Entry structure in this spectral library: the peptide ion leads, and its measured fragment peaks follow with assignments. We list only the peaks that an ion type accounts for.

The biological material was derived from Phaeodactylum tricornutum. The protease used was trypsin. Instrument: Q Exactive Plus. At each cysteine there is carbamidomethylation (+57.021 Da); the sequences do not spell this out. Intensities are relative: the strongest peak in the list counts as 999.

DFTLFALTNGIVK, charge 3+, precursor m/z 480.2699
120.081(999) "immonium F";129.102(115) "y1-H2O";130.086(87) "y1-NH3";147.112(164) "y1";172.072(75) "internal NG";187.143(384) "internal TL-CO";191.117(32) "internal FA-CO";197.128(31) "internal TL-H2O"
215.137(176) "internal TL";216.098(30) "internal TN";219.112(25) "internal FA";228.172(30) "y2-H2O";233.164(35) "internal LF-CO";235.107(555) "a2";246.180(179) "y2";261.158(38) "internal LF"
263.102(168) "b2";273.117(173) "internal TNG";285.156(75) "internal NGI";346.138(242) "b3-H2O";364.149(172) "b3";386.202(86) "internal LTNG";416.286(119) "y4";459.222(114) "b4-H2O"
477.229(62) "b4";530.329(122) "y5";631.377(284) "y6";726.450(31) "y7-H2O";744.456(93) "y7"
Est. probability: 0.99

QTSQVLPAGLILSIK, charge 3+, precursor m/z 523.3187
129.102(534) "y1-H2O";130.086(411) "y1-NH3";141.102(474) "internal PA-CO";143.117(187) "internal GL-CO";147.112(626) "y1";169.095(253) "internal PA";171.112(80) "internal GL";201.123(339) "internal LS"
212.101(136) "b2-H2O";213.086(123) "b2-NH3";216.097(398) "internal SQ";226.117(311) "internal PAG";227.174(147) "internal LI";228.133(180) "internal QV";230.112(238) "b2";242.149(124) "internal AGL"
260.196(148) "y2";284.197(131) "internal GLI";299.134(196) "b3-H2O";315.165(163) "internal SQV";317.146(272) "b3";339.202(562) "internal LPAG";347.228(322) "y3";416.211(240) "internal TSQV"
427.191(510) "b4-H2O";428.176(389) "b4-NH3";445.202(642) "b4";452.286(424) "internal PAGLI";456.298(317) "y9(2+)";460.310(395) "y4";516.279(205) "a5";526.261(526) "b5-H2O"
527.248(460) "b5-NH3";544.270(605) "b5";565.369(168) "internal PAGLIL";573.394(262) "y5";743.499(492) "y7";814.533(390) "y8";911.591(999) "y9"
Est. probability: 0.99

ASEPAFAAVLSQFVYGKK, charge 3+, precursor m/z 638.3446
136.075(331) "immonium Y";141.065(588) "b2-H2O";141.102(372) "internal PA-CO";147.112(218) "y1";159.076(340) "b2";169.096(775) "internal PA";186.123(262) "internal GK";189.086(154) "internal SE-CO"
191.117(225) "internal AF-CO";199.071(408) "internal SE-H2O";201.122(165) "internal LS";216.096(111) "internal SQ";217.081(123) "internal SE";219.112(263) "internal AF";242.149(186) "internal AAV";270.107(506) "b3-H2O"
290.148(409) "internal AFA";316.164(569) "internal PAF";332.228(233) "y3";349.186(150) "internal YGK";363.164(74) "internal SQF";387.201(396) "internal PAFA";389.216(93) "internal FAAV";458.238(744) "internal PAFAA"
495.291(536) "y4";535.303(94) "y9(2+)";557.305(459) "internal PAFAAV";594.361(226) "y5";620.354(151) "y11(2+)";655.875(112) "y12(2+)";729.402(147) "y13(2+)";741.428(354) "y6"
764.924(97) "y14(2+)";813.451(180) "y15(2+)";852.456(109) "y7-NH3";869.484(177) "y7";956.516(999) "y8";1069.600(801) "y9";1168.669(439) "y10";1239.701(426) "y11"
1310.744(234) "y12";1457.807(130) "y13"
Est. probability: 0.99

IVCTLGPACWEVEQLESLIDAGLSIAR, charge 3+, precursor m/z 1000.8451
213.159(134) "b2";215.138(89) "internal TL";229.116(159) "internal EV";240.097(133) "internal EQ-H2O";243.134(115) "internal LE";246.156(145) "y2";258.108(127) "internal EQ";353.181(82) "internal EQL-H2O"
357.177(132) "internal VEQ";359.237(148) "y3";371.192(74) "internal EQL";373.189(141) "b3";446.272(299) "y4";456.227(114) "b4-H2O";474.236(137) "b4";476.159(73) "internal CWE"
569.313(122) "b5-H2O";587.323(173) "b5";616.376(460) "y6";644.252(99) "internal PACWE";644.336(89) "b6";687.412(651) "y7";802.440(812) "y8";812.429(93) "b8"
915.523(999) "y9";972.463(121) "b9";1028.613(245) "y10";1115.639(540) "y11";1199.086(74) "y22-NH3(2+)";1244.683(525) "y12";1287.575(141) "b11";1357.766(190) "y13"
1386.645(114) "b12";1468.791(72) "y14-NH3";1485.814(103) "y14";1614.872(128) "y15"
Est. probability: 0.99